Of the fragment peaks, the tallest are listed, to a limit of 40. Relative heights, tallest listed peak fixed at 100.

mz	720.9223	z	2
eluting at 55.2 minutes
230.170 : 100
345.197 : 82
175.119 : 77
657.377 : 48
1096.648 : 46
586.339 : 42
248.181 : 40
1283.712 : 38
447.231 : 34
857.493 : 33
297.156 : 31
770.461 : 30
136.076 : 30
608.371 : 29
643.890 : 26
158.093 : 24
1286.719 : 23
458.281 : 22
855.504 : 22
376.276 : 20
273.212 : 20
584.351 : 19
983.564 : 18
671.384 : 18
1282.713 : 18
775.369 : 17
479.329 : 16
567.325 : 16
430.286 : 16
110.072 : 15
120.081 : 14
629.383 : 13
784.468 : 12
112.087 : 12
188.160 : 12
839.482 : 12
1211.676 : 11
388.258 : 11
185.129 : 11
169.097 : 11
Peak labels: 112.087 imm R-NH3; 158.093 y1-NH3; 169.097 int PA; 175.119 y1; 185.129 int AL; 230.170 cleaved tag; 297.156 int PAQ; 345.197 b1; 430.286 a2; 458.281 b2; 567.325 y5-NH3; 584.351 y5; 586.339 b3; 629.383 a4; 657.377 b4; 671.384 y6; 770.461 b5; 784.468 y7; 839.482 b6-H2O; 855.504 y8; 857.493 b6; 983.564 y9; 1096.648 y10
Interpretation: [TMT6plex]-DLQALSPAQLR
Confidence: 99%
Mass error: +0.1 ppm; Matched intensity: 66%; Bond coverage: 7 of 10; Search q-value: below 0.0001; Observed mass: 1439.830 Da; Stretches of unproven order: P7-L10

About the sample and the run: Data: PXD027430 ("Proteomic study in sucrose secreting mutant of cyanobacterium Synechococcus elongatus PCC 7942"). Organism: Synechococcus elongatus PCC 7942 = FACHB-805. Sample conditions: strain: PCC 7942. Proteins were cut into peptides with trypsin. Spectra from Q Exactive HF.